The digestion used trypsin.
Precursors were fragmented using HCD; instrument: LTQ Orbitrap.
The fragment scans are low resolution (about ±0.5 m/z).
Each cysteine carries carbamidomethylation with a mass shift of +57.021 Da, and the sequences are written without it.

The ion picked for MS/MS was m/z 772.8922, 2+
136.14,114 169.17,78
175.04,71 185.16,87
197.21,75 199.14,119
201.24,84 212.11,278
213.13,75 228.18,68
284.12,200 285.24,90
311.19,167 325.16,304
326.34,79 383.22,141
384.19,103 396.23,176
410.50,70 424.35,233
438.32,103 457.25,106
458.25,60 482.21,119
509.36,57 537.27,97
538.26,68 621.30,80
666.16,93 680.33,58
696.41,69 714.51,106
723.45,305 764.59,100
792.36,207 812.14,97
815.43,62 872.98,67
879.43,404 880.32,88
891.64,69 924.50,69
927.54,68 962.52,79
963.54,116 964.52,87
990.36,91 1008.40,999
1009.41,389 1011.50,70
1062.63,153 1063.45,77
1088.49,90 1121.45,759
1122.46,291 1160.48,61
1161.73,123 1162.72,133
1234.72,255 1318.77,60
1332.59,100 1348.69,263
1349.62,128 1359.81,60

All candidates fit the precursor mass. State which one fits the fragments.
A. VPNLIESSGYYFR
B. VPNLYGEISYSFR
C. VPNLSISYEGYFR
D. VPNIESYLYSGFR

A, sequence VPNLIESSGYYFR.

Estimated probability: 0.99
Explained peaks: 136.14 Y immonium, 169.17 a2, 175.04 y1, 197.21 b2, 311.19 b3, 396.23 a4, 424.35 b4, 509.36 a5, 537.27 b5, 714.51 y12-H2O^2, 723.45 y12^2, 792.36 y6, 879.43 y7, 880.32 y7 isotope, 990.36 y8-H2O, 1008.40 y8, 1009.41 y8 isotope, 1121.45 y9, 1122.46 y9 isotope, 1234.72 y10, 1348.69 y11, 1349.62 y11 isotope